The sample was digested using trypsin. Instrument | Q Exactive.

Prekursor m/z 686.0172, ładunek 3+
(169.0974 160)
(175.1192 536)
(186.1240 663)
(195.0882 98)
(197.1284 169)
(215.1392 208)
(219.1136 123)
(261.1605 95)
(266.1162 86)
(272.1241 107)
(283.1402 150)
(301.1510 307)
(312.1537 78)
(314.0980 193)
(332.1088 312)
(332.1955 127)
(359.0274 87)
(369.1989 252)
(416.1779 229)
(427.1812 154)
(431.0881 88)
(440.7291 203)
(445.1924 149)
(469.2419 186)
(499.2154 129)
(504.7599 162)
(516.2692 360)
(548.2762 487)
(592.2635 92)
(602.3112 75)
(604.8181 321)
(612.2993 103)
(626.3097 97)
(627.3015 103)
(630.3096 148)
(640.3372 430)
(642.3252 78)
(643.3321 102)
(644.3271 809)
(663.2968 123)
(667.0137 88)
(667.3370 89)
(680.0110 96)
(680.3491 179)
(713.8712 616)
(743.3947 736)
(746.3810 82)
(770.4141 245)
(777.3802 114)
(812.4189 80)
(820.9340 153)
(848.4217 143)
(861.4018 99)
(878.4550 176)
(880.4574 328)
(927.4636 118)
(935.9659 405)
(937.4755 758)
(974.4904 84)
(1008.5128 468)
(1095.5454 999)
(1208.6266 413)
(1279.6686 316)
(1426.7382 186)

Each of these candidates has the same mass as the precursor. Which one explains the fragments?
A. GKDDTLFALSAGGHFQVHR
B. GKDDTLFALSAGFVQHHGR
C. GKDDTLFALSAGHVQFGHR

C = GKDDTLFALSAGHVQFGHR. The counts of b and y ions that match are 25 for A, 26 for B and 29 for C.

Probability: 99%
Matched peaks: y1 at 175.1192, y3 at 369.1989, y4 at 516.2692, y5 at 644.3271, y6 at 743.3947, y7 at 880.4574, y7++ at 440.7291, y8 at 937.4755, y8++ at 469.2419, y9 at 1008.5128, y9++ at 504.7599, y10 at 1095.5454, y10++ at 548.2762, y11 at 1208.6266, y11++ at 604.8181, y12 at 1279.6686, y12++ at 640.3372, y13 at 1426.7382, y13++ at 713.8712, y14++ at 770.4141, y15++ at 820.9340, y16++ at 878.4550, y17++ at 935.9659, y18+++ at 667.0137, b2 at 186.1240, b3 at 301.1510, b4 at 416.1779, b6 at 630.3096, b7 at 777.3802, b8 at 848.4217, y5-NH3 at 627.3015, y15-NH3++ at 812.4189, b2-NH3 at 169.0974, b3-H2O at 283.1402, b5-H2O at 499.2154, b6-H2O at 612.2993, a6 at 602.3112, precursor-H2O+++ at 680.0110, int GH at 195.0882, int TL-H2O at 197.1284, int TL at 215.1392, int FA at 219.1136, int LF at 261.1605, int DDT-H2O at 314.0980, int DDT at 332.1088, int LFA at 332.1955, int DDTL at 445.1924, precursor-H2O+++ isotope at 680.3491